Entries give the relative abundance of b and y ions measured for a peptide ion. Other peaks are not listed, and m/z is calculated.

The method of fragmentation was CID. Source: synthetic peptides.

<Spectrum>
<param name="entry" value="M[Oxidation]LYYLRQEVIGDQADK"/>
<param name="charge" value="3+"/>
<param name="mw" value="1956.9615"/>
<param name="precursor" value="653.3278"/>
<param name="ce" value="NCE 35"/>
<mz>261.127 262.140 317.146 333.177 373.688 423.222 424.190 428.723 461.235 492.752 551.772 557.273 576.262 587.253 606.808 629.823 633.284 663.350 686.365 691.860 700.337 746.368 749.374 767.897 813.403 845.436 849.428 856.439 905.970 906.435 974.479 984.497 1102.537 1113.540 1212.608 1325.692</mz>
<intensity>0.08 0.01 0.01 0.01 0.04 0.01 0.13 0.02 0.03 0.02 0.01 0.26 0.04 0.03 0.45 0.13 0.36 0.04 0.14 0.02 0.03 0.36 0.03 0.49 0.01 0.09 1.00 0.01 0.08 0.08 0.02 0.01 0.01 0.03 0.05 0.01</intensity>
<ann>"b2" "y2" "y6^2" "y3" "y7^2" "y8^2" "b3" "b6^2" "y4" "b7^2" "y10^2" "b8^2" "y5" "b4" "b9^2" "y11^2" "y6" "b10^2" "y12^2" "b11^2" "b5" "y7" "b12^2" "y13^2" "b13^2" "y8" "y14^2" "b6" "y15^2" "b15^2" "y9" "b7" "y10" "b8" "b9" "b10"</ann>
</Spectrum>

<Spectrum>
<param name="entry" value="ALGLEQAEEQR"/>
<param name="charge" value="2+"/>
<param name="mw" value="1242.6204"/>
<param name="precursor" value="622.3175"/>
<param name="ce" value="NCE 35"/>
<mz>175.119 185.128 242.150 303.178 355.234 380.683 432.220 445.204 484.277 501.746 530.257 561.263 586.799 612.335 632.300 683.372 760.358 812.415 889.401 941.457 1002.485 1059.506 1069.516 1172.591</mz>
<intensity>0.01 0.05 0.19 0.22 0.14 0.02 0.45 0.06 0.20 0.06 0.47 0.56 0.07 0.14 0.63 0.22 0.79 0.22 1.00 0.14 0.07 0.45 0.10 0.01</intensity>
<ann>"y1" "b2" "b3" "y2" "b4" "y6^2" "y3" "y7^2" "b5" "y8^2" "y9^2" "y4" "y10^2" "b6" "y5" "b7" "y6" "b8" "y7" "b9" "y8" "y9" "b10" "y10"</ann>
</Spectrum>

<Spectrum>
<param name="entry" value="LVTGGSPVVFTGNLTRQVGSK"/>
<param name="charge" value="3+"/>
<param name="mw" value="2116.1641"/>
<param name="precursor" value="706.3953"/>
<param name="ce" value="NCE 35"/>
<mz>213.160 234.145 291.166 314.207 337.701 371.229 388.225 390.235 428.250 444.767 501.788 515.282 518.293 580.823 612.335 654.357 674.394 753.425 775.442 801.952 810.472 845.468 873.979 888.526 902.489 942.521 953.013 986.037 1002.547 1002.569 1059.591 1115.609 1160.638 1229.652 1307.707 1342.737 1443.784</mz>
<intensity>0.02 0.01 0.01 0.01 0.01 0.01 0.01 0.01 0.01 0.01 0.01 0.01 0.01 0.01 0.01 0.01 0.02 0.01 0.01 0.07 0.01 0.02 0.06 0.01 0.11 0.01 1.00 0.01 0.01 0.01 0.01 0.01 0.01 0.01 0.01 0.01 0.01</intensity>
<ann>"b2" "y2" "y3" "b3" "y6^2" "b4" "y7^2" "y4" "b5" "y8^2" "y9^2" "b6" "y5" "y11^2" "b7" "y12^2" "y6" "y14^2" "y7" "y15^2" "b9" "y16^2" "y17^2" "y8" "y18^2" "b19^2" "y19^2" "b20^2" "y20^2" "y9" "y10" "b12" "y11" "b13" "y12" "b14" "b15"</ann>
</Spectrum>

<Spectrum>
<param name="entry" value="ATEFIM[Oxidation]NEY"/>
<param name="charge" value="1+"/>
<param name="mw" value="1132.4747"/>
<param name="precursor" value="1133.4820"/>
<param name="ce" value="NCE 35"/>
<mz>425.167 449.203 562.287 572.202 685.286 709.323 823.365 832.355 952.408 961.397 1062.445</mz>
<intensity>0.01 0.03 0.06 0.25 0.11 0.16 0.13 0.12 1.00 0.07 0.01</intensity>
<ann>"y3" "b4" "b5" "y4" "y5" "b6" "b7" "y6" "b8" "y7" "y8"</ann>
</Spectrum>

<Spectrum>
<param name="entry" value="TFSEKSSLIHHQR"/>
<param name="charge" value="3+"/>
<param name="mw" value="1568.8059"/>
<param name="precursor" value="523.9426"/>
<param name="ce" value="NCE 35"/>
<mz>152.092 175.119 249.123 289.151 297.150 303.178 336.155 340.666 345.693 384.182 402.235 440.236 445.751 465.198 489.267 497.266 553.315 565.796 577.295 593.293 617.836 634.325 661.352 680.325 690.379 698.354 734.886 767.357 803.464 880.441 890.495 977.528 993.525 1130.584 1321.697</mz>
<intensity>0.01 0.03 0.09 0.09 0.01 0.07 0.03 0.01 0.04 0.01 0.02 0.19 0.03 0.02 0.17 0.08 0.15 0.06 0.15 0.02 0.15 0.04 1.00 0.01 0.04 0.05 0.05 0.01 0.02 0.05 0.02 0.01 0.04 0.01 0.01</intensity>
<ann>"y2^2" "y1" "b2" "y4^2" "b5^2" "y2" "b3" "b6^2" "y5^2" "b7^2" "y6^2" "y3" "y7^2" "b4" "y8^2" "b9^2" "y9^2" "b10^2" "y4" "b5" "y10^2" "b11^2" "y11^2" "b6" "y5" "b12^2" "y12^2" "b7" "y6" "b8" "y7" "y8" "b9" "b10" "y11"</ann>
</Spectrum>

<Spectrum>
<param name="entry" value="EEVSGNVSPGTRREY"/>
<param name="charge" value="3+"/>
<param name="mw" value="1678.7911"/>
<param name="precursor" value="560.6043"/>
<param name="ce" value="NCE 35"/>
<mz>182.081 259.092 311.124 312.167 358.161 362.690 391.201 439.728 445.193 467.225 483.244 502.214 532.778 589.799 607.294 616.257 618.310 623.326 661.826 685.345 711.360 715.326 724.374 749.866 775.882 781.395 802.358 878.448 956.432 1369.682</mz>
<intensity>0.01 0.04 0.01 0.10 0.02 0.01 0.01 0.18 0.01 0.01 0.73 0.01 0.27 0.17 0.01 0.01 0.48 0.01 1.00 0.01 0.36 0.01 0.01 0.01 0.01 0.01 0.01 0.01 0.01 0.01</intensity>
<ann>"y1" "b2" "y2" "y4^2" "b3" "y5^2" "y6^2" "y7^2" "b4" "y3" "y8^2" "b5" "y9^2" "y10^2" "b12^2" "b6" "y11^2" "y4" "y12^2" "b13^2" "y13^2" "b7" "y5" "b14^2" "y14^2" "y6" "b8" "y7" "b10" "b13"</ann>
</Spectrum>

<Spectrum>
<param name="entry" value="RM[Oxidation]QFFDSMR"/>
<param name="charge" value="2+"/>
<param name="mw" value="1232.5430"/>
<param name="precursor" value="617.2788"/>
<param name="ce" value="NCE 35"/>
<mz>175.119 254.613 290.139 304.144 306.159 328.147 393.191 401.681 421.187 432.202 464.703 465.711 508.218 530.223 539.228 579.271 655.287 726.339 802.355 841.366 928.398 930.414 1059.439 1077.449</mz>
<intensity>0.02 0.01 0.01 0.01 0.02 0.01 1.00 0.01 0.01 0.02 0.01 0.01 0.03 0.03 0.02 0.04 0.01 0.03 0.02 0.71 0.04 0.02 0.07 0.06</intensity>
<ann>"y1" "y4^2" "b4^2" "b2" "y2" "y5^2" "y3" "y6^2" "b6^2" "b3" "b7^2" "y7^2" "y4" "b8^2" "y8^2" "b4" "y5" "b5" "y6" "b6" "b7" "y7" "b8" "y8"</ann>
</Spectrum>

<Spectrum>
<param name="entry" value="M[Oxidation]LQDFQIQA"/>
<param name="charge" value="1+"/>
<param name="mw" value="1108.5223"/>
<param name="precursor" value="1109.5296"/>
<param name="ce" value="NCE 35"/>
<mz>331.198 389.185 459.256 504.212 606.325 651.281 721.352 779.339 849.410 892.423 1020.482</mz>
<intensity>0.01 0.03 0.03 0.10 0.03 0.21 0.01 0.31 0.05 1.00 0.44</intensity>
<ann>"y3" "b3" "y4" "b4" "y5" "b5" "y6" "b6" "y7" "b7" "b8"</ann>
</Spectrum>

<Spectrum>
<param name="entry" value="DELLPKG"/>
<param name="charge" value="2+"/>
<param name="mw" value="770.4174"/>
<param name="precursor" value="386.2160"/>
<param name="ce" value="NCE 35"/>
<mz>204.134 207.639 245.077 264.181 301.187 328.703 348.700 358.161 414.271 471.245 527.355 568.298 656.398 696.393</mz>
<intensity>0.03 0.01 0.66 0.01 0.48 0.01 0.06 0.35 0.48 0.24 1.00 0.01 0.01 0.01</intensity>
<ann>"y2" "y4^2" "b2" "y5^2" "y3" "y6^2" "b6^2" "b3" "y4" "b4" "y5" "b5" "y6" "b6"</ann>
</Spectrum>

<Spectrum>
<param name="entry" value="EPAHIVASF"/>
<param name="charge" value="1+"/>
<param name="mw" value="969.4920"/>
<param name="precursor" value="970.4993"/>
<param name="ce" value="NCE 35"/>
<mz>298.140 324.155 435.199 548.283 647.351 673.367 718.388 744.404 805.420 841.457</mz>
<intensity>0.01 0.01 0.08 0.50 0.65 0.56 1.00 0.13 0.96 0.29</intensity>
<ann>"b3" "y3" "b4" "b5" "b6" "y6" "b7" "y7" "b8" "y8"</ann>
</Spectrum>

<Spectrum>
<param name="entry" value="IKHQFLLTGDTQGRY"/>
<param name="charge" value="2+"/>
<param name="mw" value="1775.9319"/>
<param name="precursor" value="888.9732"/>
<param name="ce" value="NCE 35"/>
<mz>338.182 379.245 395.204 449.207 491.298 507.304 523.262 562.291 624.310 654.372 699.854 720.386 739.337 767.456 768.384 796.358 798.436 832.431 880.540 897.406 981.588 1010.490 1038.609 1123.574 1153.636 1254.684 1270.643 1382.743 1398.701 1439.764 1535.760</mz>
<intensity>0.01 0.02 0.05 0.01 0.01 0.04 0.02 0.01 0.30 0.05 0.02 0.01 0.08 0.11 1.00 0.23 0.20 0.12 0.18 0.22 0.12 0.27 0.03 0.20 0.17 0.02 0.31 0.05 0.18 0.01 0.08</intensity>
<ann>"y2" "b3" "y3" "y8^2" "b8^2" "b4" "y4" "y10^2" "y5" "b5" "y12^2" "b13^2" "y6" "b6" "y13^2" "y7" "b14^2" "y14^2" "b7" "y8" "b8" "y9" "b9" "y10" "b10" "b11" "y11" "b12" "y12" "b13" "y13"</ann>
</Spectrum>